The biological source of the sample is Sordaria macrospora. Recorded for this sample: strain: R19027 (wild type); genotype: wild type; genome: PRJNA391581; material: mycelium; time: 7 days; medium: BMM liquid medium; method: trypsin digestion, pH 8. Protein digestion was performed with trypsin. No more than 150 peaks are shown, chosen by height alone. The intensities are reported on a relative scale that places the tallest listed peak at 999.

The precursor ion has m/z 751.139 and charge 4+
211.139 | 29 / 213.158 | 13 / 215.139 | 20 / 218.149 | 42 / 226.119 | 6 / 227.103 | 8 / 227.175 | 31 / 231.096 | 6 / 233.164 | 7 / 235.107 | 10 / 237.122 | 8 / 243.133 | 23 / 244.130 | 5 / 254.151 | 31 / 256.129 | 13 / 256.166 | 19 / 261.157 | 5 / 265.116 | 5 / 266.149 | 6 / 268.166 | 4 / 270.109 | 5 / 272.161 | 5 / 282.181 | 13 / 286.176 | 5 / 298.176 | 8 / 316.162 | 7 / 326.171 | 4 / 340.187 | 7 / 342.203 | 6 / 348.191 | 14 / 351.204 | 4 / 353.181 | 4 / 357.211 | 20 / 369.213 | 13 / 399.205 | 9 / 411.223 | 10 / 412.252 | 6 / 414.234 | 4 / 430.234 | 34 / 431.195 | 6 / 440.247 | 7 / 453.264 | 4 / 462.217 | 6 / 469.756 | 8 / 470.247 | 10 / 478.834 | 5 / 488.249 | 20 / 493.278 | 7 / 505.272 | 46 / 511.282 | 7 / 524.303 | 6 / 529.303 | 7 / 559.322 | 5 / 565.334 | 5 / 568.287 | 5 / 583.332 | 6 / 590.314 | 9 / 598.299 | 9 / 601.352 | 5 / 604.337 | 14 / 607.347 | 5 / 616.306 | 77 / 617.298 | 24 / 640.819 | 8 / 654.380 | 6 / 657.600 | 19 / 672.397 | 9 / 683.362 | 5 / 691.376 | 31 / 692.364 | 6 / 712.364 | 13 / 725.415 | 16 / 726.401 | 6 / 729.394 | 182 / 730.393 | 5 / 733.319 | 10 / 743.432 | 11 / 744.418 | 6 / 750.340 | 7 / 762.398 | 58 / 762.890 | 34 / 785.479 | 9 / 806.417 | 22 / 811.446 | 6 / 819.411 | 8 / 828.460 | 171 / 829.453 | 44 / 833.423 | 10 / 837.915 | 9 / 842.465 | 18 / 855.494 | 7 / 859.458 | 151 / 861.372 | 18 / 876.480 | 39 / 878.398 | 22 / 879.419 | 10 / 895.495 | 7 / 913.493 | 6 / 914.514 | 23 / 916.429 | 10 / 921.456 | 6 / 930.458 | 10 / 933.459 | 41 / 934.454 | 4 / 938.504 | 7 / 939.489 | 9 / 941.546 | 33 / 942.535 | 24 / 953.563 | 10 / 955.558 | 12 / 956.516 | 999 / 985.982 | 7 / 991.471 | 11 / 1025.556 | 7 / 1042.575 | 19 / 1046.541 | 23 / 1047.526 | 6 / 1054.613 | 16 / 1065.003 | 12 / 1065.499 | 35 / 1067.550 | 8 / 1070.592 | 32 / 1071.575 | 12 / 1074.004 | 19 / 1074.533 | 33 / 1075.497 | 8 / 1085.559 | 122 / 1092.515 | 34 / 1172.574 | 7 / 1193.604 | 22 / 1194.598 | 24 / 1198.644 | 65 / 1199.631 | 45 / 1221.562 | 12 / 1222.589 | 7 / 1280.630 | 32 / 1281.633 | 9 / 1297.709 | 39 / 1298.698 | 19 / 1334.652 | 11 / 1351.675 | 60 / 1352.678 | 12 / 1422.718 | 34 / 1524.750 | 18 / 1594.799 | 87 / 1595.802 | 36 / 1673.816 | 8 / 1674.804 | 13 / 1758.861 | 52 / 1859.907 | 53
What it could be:
1. AALTTALTLGTETYATAASFLNTQKEN(+0.98)AK [50%]
2. AALTTALTLGTETYATAASFLN(+0.98)TQKENAK [25%]
3. AALTTALTLGTETYATAASFLNTQ(+0.98)KENAK [10%]
Too few site-determining ions to place the modification firmly.
From protein: CAP20 protein (SMACR_08248, A0A8S8ZSI2); Location: 154-182; Organism: Sordaria macrospora
What each peak is for the first candidate: 1594.799 -> y15 | 1351.675 -> y12 | 218.149 -> y2 | 933.459 -> y8 | 1595.802 -> y15 M+1 | 1422.718 -> y13 | 1280.630 -> y11 | 1194.598 -> y10 M+1 | 1046.541 -> y9 | 1193.604 -> y10 | 357.211 -> b4 | 256.166 -> b3 | 725.415 -> b8-H2O | 1352.678 -> y12 M+1 | 1065.003 -> y20-NH3^2+ | 743.432 -> b8 | 1334.652 -> y12-NH3 | 916.429 -> y8-NH3 | 590.314 -> y5 | 1281.633 -> y11 M+1 | 819.411 -> y7 | 640.819 -> y11^2+ | 511.282 -> b6-H2O | 529.303 -> b6 | 440.247 -> b5-H2O | 462.217 -> y4 | 921.456 -> y17-NH3^2+ | 934.454 -> y8 M+1